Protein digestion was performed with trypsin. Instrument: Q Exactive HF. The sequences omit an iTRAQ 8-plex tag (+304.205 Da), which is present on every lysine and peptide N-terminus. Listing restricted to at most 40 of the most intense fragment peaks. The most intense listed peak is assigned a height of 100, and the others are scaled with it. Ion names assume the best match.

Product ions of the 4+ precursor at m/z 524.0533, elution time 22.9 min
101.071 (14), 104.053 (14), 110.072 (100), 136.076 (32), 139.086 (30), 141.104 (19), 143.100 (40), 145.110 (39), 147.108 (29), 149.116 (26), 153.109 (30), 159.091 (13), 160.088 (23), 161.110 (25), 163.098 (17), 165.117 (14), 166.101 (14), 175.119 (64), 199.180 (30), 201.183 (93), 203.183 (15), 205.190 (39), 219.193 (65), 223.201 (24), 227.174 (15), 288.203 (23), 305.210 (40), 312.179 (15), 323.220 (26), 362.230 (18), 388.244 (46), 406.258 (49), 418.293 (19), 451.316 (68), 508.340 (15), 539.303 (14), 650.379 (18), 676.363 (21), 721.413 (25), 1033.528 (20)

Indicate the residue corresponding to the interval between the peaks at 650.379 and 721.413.
Subtraction gives 71.034, which matches the residue mass of alanine (A) (71.037).

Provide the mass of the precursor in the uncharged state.
It is 2092.184 Da, since (m/z − 1.00728) × 4 gives that value.

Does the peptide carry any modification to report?
None.

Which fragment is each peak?
101.071 immonium Q | 110.072 immonium H | 175.119 y1 | 305.210 cleaved tag | 312.179 y2 | 406.258 b1 | 539.303 y4 | 650.379 b3 | 676.363 y5 | 721.413 b4 | 1033.528 y8

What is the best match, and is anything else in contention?
TPFAIIITQQHQVHR [0.99]

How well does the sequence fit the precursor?
Using the theoretical m/z of 524.0535, one obtains an error of -0.4 ppm.

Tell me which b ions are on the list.
b1, b3 and b4.

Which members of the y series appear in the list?
y1, y2, y4, y5 and y8.

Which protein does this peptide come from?
Nuclear receptor coactivator 5 (A0A3Q1EL32), residues 310 to 324.